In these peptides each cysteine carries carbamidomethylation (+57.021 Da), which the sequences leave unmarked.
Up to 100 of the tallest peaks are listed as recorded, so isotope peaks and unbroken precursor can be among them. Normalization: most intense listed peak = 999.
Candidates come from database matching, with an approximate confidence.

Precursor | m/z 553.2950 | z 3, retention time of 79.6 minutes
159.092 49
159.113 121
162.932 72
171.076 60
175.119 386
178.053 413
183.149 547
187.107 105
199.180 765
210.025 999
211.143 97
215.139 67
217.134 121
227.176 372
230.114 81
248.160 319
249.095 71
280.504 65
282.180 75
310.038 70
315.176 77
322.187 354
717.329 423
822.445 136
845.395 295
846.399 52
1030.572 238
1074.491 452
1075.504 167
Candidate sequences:
1. LLFPLTQQHEEFR | secure, 99%
Modified residues: none
Formula: C77H116N20O21
Monoisotopic mass: 1656.8624 Da
Precursor mass error: +0.5 ppm
Matched intensity: 55%
Backbone bonds with an ion: 6 of 12
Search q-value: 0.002
Observed mass: 1656.863 Da
Stretches of unproven order: F3-L5, T6-Q7, H9-E11
Peak assignments: y1 (175.119), y2 (322.187), y5 (717.329), y6 (845.395), y8 (1074.491), b2 (227.176), a2 (199.180), PL-CO internal (183.149), PL internal (211.143), LT internal (215.139), TQ internal (230.114), y6 13C (846.399)

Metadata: Sample details: organism: Carassius carassius. Proteins were digested with trypsin. Measured on Q Exactive.